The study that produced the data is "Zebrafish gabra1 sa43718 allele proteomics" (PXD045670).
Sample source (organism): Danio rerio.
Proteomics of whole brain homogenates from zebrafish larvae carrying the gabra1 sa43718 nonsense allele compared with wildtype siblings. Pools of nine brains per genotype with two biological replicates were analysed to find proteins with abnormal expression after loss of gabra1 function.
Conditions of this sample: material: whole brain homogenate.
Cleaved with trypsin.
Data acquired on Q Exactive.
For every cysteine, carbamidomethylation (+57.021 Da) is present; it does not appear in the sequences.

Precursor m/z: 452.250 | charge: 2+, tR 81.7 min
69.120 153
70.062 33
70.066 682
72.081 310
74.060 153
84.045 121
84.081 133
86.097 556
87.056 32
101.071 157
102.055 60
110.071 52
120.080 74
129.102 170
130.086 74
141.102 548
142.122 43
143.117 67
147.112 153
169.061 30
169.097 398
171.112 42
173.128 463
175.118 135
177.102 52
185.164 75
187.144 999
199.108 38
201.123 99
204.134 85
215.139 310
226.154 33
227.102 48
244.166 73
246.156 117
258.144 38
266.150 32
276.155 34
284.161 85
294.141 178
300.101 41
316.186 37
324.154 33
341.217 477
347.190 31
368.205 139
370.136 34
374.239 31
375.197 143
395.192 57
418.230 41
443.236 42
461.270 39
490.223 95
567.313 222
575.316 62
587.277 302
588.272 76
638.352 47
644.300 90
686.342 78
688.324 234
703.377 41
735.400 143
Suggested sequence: SLQNSGLGK
Match confidence: 0.99
Other candidates: none found
PTMs: none | Theoretical neutral mass: 902.4821 Da | Intensity explained: 28% | Bond coverage: 7 of 8 | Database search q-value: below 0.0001 | Observed mass: 902.485 Da
Peaks accounted for: imm(Q-NH3) = 84.045; imm(K-NH3) = 84.081; imm(L/I) = 86.097; imm(N) = 87.056; imm(Q) = 101.071; y(1)-H2O = 129.102; y(1)-NH3 = 130.086; y(1) = 147.112; a(2) = 173.128; b(2) = 201.123; y(2) = 204.134; internal SGL = 258.144; y(4) = 374.239; y(5) = 461.270; y(6) = 575.316; b(6) = 587.277; y(7)-NH3 = 686.342; y(7) = 703.377